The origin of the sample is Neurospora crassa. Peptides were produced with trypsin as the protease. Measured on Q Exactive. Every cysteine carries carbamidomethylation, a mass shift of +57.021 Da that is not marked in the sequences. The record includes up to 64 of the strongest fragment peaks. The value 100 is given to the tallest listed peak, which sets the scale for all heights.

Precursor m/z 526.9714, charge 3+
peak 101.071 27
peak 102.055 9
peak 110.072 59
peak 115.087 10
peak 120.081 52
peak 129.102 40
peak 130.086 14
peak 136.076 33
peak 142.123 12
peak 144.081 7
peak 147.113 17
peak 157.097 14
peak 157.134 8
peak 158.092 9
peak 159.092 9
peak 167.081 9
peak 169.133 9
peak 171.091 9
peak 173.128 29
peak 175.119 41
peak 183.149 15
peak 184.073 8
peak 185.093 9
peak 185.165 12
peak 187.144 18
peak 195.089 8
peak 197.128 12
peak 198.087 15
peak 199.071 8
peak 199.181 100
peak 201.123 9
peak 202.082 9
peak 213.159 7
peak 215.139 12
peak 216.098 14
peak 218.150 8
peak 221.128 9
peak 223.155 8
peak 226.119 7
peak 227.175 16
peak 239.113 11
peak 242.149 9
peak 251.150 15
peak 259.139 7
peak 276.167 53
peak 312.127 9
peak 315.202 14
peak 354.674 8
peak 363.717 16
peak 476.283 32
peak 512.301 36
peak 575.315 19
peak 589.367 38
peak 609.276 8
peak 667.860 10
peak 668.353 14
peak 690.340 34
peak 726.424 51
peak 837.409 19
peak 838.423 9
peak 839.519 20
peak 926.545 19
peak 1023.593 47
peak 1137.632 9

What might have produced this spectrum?
LIQSNPSLHLSLTR
Match confidence: 99%

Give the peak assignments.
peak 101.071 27 imm Q
peak 102.055 9 ?
peak 110.072 59 imm H
peak 115.087 10 ?
peak 120.081 52 ?
peak 129.102 40 ?
peak 130.086 14 ?
peak 136.076 33 ?
peak 142.123 12 ?
peak 144.081 7 ?
peak 147.113 17 ?
peak 157.097 14 internal PS-28
peak 157.134 8 ?
peak 158.092 9 y1-17
peak 159.092 9 ?
peak 167.081 9 internal PS-18
peak 169.133 9 ?
peak 171.091 9 ?
peak 173.128 29 internal SL-28
peak 175.119 41 y1
peak 183.149 15 ?
peak 184.073 8 internal SN-18
peak 185.093 9 internal PS
peak 185.165 12 ?
peak 187.144 18 internal LT-28
peak 195.089 8 ?
peak 197.128 12 internal LT-18
peak 198.087 15 internal QS-18
peak 199.071 8 ?
peak 199.181 100 a2
peak 201.123 9 internal SL
peak 202.082 9 internal SN
peak 213.159 7 ?
peak 215.139 12 internal LT
peak 216.098 14 internal QS
peak 218.150 8 ?
peak 221.128 9 ?
peak 223.155 8 internal LH-28
peak 226.119 7 ?
peak 227.175 16 b2
peak 239.113 11 ?
peak 242.149 9 internal IQ
peak 251.150 15 internal LH
peak 259.139 7 y2-17
peak 276.167 53 y2
peak 312.127 9 ?
peak 315.202 14 ?
peak 354.674 8 ?
peak 363.717 16 y6(2+)
peak 476.283 32 y4
peak 512.301 36 y9(2+)
peak 575.315 19 ?
peak 589.367 38 y5
peak 609.276 8 ?
peak 667.860 10 y12-18(2+)
peak 668.353 14 y12-17(2+)
peak 690.340 34 ?
peak 726.424 51 y6
peak 837.409 19 ?
peak 838.423 9 ?
peak 839.519 20 ?
peak 926.545 19 y8
peak 1023.593 47 y9
peak 1137.632 9 y10

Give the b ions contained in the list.
b2.

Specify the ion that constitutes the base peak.
m/z 199.181 is labelled a2, which refers to the first 2 residues (LI), charge 1+, minus CO.

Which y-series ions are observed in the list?
y1, y2, y4, y5, y6, y8, y9 and y10.

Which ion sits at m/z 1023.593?
The ion y9 accounts for m/z 1023.593: the last 9 residues (PSLHLSLTR), charge 1+.